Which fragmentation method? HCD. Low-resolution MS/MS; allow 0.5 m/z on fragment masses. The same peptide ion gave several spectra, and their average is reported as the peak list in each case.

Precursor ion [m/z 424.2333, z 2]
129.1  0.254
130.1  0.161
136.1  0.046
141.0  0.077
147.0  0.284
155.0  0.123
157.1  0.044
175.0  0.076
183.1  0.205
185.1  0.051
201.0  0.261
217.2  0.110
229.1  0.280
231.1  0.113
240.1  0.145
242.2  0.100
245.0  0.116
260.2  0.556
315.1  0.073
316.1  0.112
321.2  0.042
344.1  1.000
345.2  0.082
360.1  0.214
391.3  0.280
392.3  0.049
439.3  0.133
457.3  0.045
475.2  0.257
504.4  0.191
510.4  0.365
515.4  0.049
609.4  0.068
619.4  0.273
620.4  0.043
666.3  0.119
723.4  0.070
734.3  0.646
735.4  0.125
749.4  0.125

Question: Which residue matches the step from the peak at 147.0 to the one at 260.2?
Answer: gap=113.2; residue=leucine or isoleucine (L/I); residue mass=113.1

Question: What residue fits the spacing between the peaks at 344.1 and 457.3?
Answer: Measured gap 113.2 versus residue mass 113.1: a match to leucine or isoleucine (L/I).

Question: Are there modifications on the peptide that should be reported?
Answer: Negative.

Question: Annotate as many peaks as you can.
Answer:
- y1, 147.0
- y2, 260.2
- y3, 391.3
- y4, 504.4
- y5, 619.4
- y6, 734.3
- b2, 229.1
- b3, 344.1
- b4, 457.3
- y1-H2O, 129.1
- y2-H2O, 242.2
- b4-H2O, 439.3
- a2, 201.0
- a3, 316.1
- y3 M+1, 392.3
- y5 M+1, 620.4
- y6 M+1, 735.4

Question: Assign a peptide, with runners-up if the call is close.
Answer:
- IDDLMLK	secure, 99%

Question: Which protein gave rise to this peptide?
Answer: Fe(3+) dicitrate transport protein FecA (fecA, P13036), residues 313 to 319.

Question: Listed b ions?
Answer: b2, b3 and b4.

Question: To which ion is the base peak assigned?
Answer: m/z 344.1 is labelled b3, which refers to the first 3 residues (IDD), charge 1+.